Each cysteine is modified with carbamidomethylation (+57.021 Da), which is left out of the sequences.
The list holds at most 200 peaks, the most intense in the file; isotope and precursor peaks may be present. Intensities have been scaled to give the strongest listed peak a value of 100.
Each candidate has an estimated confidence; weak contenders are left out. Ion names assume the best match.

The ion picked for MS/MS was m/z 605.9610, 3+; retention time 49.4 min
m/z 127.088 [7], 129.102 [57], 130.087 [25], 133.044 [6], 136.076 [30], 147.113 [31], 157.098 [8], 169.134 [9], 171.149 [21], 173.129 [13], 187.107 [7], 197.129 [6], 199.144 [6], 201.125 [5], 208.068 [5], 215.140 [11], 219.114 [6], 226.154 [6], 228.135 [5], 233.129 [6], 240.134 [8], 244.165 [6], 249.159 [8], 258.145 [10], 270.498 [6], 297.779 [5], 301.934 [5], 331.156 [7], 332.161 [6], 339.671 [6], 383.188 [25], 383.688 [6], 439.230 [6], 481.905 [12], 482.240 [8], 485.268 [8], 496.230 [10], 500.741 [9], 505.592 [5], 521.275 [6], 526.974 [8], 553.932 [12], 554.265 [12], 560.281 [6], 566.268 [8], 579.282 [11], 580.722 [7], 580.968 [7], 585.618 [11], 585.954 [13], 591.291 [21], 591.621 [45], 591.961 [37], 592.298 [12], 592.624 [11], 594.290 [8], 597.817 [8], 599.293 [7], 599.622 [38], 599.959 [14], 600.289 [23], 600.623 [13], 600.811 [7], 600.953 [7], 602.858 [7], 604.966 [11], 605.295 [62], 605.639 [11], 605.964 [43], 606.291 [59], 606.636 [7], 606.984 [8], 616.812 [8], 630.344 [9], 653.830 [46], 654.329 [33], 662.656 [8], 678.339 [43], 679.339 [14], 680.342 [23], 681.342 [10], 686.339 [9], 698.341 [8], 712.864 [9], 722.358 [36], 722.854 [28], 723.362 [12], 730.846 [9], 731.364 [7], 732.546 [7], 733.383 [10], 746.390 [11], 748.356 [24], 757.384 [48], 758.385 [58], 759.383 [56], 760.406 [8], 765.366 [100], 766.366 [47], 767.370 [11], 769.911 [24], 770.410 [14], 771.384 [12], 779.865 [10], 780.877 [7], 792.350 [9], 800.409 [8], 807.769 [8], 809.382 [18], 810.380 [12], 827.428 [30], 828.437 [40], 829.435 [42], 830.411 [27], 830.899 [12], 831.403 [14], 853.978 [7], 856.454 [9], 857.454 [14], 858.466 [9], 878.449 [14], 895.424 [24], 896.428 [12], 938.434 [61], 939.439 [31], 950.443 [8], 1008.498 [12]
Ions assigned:
* 147.11 = y(1)
* 591.29 = y(4)
* 678.34 = y(5)
* 339.67 = y(5)^2
* 765.37 = y(6)
* 383.19 = y(6)^2
* 878.45 = y(7)
* 653.83 = y(11)^2
* 722.36 = y(12)^2
* 481.91 = y(12)^3
* 779.87 = y(13)^2
* 553.93 = y(14)^3
* 157.10 = b(1)
* 258.15 = b(2)
* 680.34 = b(6)
* 809.38 = b(7)
* 938.43 = b(8)
* 130.09 = y(1)-NH3
* 331.16 = y(5)-NH3^2
* 748.36 = y(6)-NH3
* 616.81 = y(10)-NH3^2
* 240.13 = b(2)-H2O
* 129.10 = a(1)
* 600.29 = parent-NH3^3
* 605.96 = parent^3
* 133.04 = imm C(cam)
* 383.69 = y(6)^2+i
* 482.24 = y(12)^3+i
* 554.27 = y(14)^3+i
* 592.30 = y(4)+i
* 600.62 = parent-NH3^3+i
* 600.95 = parent-NH3^3+2i
* 654.33 = y(11)^2+i
* 679.34 = y(5)+i
* 681.34 = b(6)+i
* 722.85 = y(12)^2+i
* 723.36 = y(12)^2+2i
* 766.37 = y(6)+i
* 767.37 = y(6)+2i
* 810.38 = b(7)+i
* 939.44 = b(8)+i
Match: [Carbamyl]-LTDHGLEEISSCRQK
Confidence in the match: confident, 99%
Modified residues: carbamylation on the N-terminus
Molecular formula: C73H122N24O28S
Monoisotopic mass: 1814.8581 Da
Precursor mass error: +1.7 ppm
Intensity explained: 43%
Source protein: STAM-binding protein (STAMBP, O95630)
Precursor neutral mass: 1814.861 Da
Order not shown by the fragments: G5-L6, C12-Q14

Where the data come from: organism=Homo sapiens. Conditions of this sample: strain: U2OS; treatment: untreated; time: 0 h; extract: His10-SUMO-2 conjugate purification (denaturing). Protease: trypsin. The technique used to fragment the peptides was HCD.